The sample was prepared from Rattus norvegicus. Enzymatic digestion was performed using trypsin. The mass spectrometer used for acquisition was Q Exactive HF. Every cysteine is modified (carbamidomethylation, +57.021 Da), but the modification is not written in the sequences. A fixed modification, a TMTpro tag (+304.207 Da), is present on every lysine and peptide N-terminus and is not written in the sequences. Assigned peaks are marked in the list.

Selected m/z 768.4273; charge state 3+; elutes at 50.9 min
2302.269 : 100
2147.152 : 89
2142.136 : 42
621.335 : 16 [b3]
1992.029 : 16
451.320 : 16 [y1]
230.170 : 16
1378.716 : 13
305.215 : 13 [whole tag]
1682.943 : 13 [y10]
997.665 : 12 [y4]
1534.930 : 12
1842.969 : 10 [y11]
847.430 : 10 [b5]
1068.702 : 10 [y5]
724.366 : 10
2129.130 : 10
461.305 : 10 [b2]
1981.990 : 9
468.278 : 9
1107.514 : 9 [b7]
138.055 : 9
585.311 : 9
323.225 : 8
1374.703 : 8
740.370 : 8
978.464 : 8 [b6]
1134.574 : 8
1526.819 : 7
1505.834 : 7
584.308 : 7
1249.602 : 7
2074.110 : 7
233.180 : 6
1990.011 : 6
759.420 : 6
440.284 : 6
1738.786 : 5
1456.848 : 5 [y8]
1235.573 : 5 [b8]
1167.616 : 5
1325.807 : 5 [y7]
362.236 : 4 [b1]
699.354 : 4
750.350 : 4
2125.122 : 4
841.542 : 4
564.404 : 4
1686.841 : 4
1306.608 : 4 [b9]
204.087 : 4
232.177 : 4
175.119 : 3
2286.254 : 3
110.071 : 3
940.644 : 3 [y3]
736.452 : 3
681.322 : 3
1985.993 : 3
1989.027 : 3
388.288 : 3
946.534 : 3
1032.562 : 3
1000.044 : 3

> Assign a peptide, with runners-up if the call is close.
GVCPEMEQAGGKK
Match probability: 0.99

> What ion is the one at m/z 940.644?
m/z 940.644 is due to y3, that is, the last 3 residues (GKK), charge 1+.